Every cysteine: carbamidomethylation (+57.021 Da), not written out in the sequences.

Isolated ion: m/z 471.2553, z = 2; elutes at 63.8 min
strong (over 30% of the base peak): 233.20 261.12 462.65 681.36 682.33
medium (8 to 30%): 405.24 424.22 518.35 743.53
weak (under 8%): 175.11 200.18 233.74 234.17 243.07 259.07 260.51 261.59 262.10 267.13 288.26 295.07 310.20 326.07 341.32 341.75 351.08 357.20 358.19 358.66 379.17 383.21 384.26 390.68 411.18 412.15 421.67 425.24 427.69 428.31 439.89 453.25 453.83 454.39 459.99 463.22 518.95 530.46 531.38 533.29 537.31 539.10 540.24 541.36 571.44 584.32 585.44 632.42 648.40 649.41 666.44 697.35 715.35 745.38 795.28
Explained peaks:
175.11	y1 +R
405.24	y3 +TE
518.35	y4 +I
681.36	y5 +Y
261.12	b2 +FI
424.22	b3 +Y
537.31	b4 +I
243.07	b2-H2O
233.20	a2
462.65	parent-H2O++
425.24	b3 M+1
682.33	y5 M+1
Likeliest peptide: FIYITER
Assignment confidence: leaning, 75%

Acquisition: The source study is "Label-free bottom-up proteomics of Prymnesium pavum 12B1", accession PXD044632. Source organism: Prymnesium parvum. The sample: strain: 12B1; material: lyophilized cell pellet; extract: tryptic peptides (urea/SDS lysate). The protease used was trypsin. Mass spectrometer: Orbitrap Fusion. Fragmentation method: CID. The fragment scans are low resolution (about ±0.5 m/z).